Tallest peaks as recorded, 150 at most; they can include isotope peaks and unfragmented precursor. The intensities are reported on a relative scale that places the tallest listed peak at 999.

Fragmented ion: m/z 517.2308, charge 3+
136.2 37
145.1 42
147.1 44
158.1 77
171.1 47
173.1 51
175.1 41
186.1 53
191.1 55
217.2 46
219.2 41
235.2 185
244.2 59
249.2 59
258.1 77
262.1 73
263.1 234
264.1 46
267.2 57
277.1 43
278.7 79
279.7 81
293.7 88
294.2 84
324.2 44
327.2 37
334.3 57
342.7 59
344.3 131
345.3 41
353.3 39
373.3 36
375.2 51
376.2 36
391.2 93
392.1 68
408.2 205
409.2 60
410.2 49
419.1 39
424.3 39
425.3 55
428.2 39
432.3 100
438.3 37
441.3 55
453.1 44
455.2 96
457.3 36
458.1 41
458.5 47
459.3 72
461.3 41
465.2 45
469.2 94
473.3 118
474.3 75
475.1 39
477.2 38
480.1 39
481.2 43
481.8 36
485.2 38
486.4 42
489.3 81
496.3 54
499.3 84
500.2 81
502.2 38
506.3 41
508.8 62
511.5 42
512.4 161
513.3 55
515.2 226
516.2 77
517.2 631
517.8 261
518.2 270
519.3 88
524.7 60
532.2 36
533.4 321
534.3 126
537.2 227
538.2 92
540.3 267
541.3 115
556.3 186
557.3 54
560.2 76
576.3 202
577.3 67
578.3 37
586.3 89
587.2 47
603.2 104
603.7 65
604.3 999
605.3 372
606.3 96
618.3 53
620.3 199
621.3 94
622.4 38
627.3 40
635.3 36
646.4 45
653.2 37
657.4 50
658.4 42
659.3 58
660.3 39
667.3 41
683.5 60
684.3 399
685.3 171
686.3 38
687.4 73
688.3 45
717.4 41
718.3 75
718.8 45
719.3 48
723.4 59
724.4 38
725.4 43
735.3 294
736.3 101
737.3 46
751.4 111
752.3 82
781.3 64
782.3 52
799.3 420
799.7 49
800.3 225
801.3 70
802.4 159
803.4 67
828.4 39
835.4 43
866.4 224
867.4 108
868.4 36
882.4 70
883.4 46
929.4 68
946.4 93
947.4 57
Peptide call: RM[+15.9949]AGTAFDFENM[+15.9949]K
P(correct): 0.99
Close rivals: none in contention
Modifications: oxidation on M2 and oxidation on M12; Elemental formula: C65H100N18O22S2; Error: +0.3 ppm; Protein: Rab GDP dissociation inhibitor alpha (GDI1, P31150); Protein's organism: Homo sapiens
Annotated peaks:
- y1, 147.1
- b6-H2O++, 293.7
- y2, 294.2
- b3, 375.2
- y3-NH3 or y6-H2O++, 391.2
- y3, 408.2
- y3 13C, 409.2
- b4, 432.3
- b5, 533.4
- b5 13C, 534.3
- y4, 537.2
- y4 13C, 538.2
- b6-H2O, 586.3
- b6, 604.3
- b6 13C, 605.3
- y5, 684.3
- y5 13C, 685.3
- b7, 751.4
- y6, 799.3
- b8, 866.4
- b8 13C, 867.4
- y7, 946.4
- y7 13C, 947.4

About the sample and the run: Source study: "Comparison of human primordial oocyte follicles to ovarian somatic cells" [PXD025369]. The sample derives from Homo sapiens. The sample: clinical group: ovarian surgery patients. The peptides come from proteins digested with trypsin. The instrument was Orbitrap Eclipse, and the fragmentation method was HCD. The fragment scans are low resolution (about ±0.5 m/z).